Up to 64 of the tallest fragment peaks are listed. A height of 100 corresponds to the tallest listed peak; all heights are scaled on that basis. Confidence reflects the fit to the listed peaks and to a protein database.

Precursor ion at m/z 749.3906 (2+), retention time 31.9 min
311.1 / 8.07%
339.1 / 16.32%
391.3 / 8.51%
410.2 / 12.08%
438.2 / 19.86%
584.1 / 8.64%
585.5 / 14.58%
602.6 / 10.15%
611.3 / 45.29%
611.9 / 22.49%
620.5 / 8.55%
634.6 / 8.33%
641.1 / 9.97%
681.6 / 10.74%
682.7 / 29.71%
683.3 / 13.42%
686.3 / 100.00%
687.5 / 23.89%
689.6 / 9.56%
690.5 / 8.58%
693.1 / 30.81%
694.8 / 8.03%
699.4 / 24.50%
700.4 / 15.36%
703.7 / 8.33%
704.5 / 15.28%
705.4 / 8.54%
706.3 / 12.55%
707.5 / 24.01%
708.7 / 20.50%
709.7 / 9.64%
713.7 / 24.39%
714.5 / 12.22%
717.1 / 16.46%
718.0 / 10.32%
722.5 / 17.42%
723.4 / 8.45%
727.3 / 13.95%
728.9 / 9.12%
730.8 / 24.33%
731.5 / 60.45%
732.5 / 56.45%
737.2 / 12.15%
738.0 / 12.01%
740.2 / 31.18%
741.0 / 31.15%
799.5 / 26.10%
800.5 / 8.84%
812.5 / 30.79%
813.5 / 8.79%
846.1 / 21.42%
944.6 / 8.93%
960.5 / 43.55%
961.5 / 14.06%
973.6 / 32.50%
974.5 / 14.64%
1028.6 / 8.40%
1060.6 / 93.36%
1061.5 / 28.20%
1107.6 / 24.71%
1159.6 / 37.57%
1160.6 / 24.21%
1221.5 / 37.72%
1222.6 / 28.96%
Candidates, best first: {"APAVVSC(pam)IPQNAEK": "99%"}
Modifications: propionamide on C7; Theoretical neutral mass: 1496.7657 Da; Precursor mass error: +0.6 ppm; Explained intensity: 37%; Bond coverage: 5 of 13; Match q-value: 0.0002; Observed mass: 1496.767 Da; Stretches of unproven order: A1-V4, P9-K14
Ions assigned: 311.1 -> a4, 438.2 -> b5, 686.3 -> y6, 687.5 -> y6 iso1, 699.4 -> b7, 740.2 -> p-H2O 2+, 799.5 -> y7, 800.5 -> y7 iso1, 812.5 -> b8, 813.5 -> b8 iso1, 973.6 -> y8, 974.5 -> y8 iso1, 1060.6 -> y9, 1061.5 -> y9 iso1, 1159.6 -> y10, 1160.6 -> y10 iso1

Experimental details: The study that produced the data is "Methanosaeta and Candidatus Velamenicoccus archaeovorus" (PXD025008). Digestion: trypsin. The spectra come from LTQ Orbitrap Velos, and fragmentation was by CID. Expect fragment mass errors of up to 0.5 m/z.